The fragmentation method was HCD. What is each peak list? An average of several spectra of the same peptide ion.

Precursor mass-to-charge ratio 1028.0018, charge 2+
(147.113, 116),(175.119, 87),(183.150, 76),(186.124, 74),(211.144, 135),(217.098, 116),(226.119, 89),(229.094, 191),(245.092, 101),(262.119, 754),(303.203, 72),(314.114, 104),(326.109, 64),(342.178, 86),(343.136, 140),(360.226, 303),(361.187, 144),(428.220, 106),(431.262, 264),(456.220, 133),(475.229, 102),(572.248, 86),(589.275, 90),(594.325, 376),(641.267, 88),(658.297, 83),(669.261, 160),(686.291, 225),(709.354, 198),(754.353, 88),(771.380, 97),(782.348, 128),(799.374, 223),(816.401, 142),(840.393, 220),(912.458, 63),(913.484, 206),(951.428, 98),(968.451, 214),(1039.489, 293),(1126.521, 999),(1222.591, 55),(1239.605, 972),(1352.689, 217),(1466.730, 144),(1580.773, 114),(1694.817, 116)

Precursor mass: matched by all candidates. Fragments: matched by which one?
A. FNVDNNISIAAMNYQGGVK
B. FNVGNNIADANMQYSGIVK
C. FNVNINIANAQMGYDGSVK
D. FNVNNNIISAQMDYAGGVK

D. The b and y ions that match come to 6 for A, 5 for B, 6 for C and 20 for D.

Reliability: 99%
Fragment ions: 147.11 -> y1 | 229.09 -> internal NN | 245.09 -> b2-NH3 | 262.12 -> b2 | 303.20 -> y3 | 342.18 -> internal NNI | 343.14 -> internal NNN | 360.23 -> y4 | 361.19 -> b3 | 431.26 -> y5 | 456.22 -> internal NNNI | 475.23 -> b4 | 572.25 -> b5-NH3 | 589.28 -> b5 | 594.33 -> y6 | 686.29 -> b6-NH3 | 709.35 -> y7 | 799.37 -> b7-NH3 | 816.40 -> b7 | 840.39 -> y8 | 912.46 -> b8-NH3 | 951.43 -> y9-NH3 | 968.45 -> y9 | 1039.49 -> y10 | 1126.52 -> y11 | 1239.61 -> y12 | 1352.69 -> y13 | 1466.73 -> y14 | 1580.77 -> y15 | 1694.82 -> y16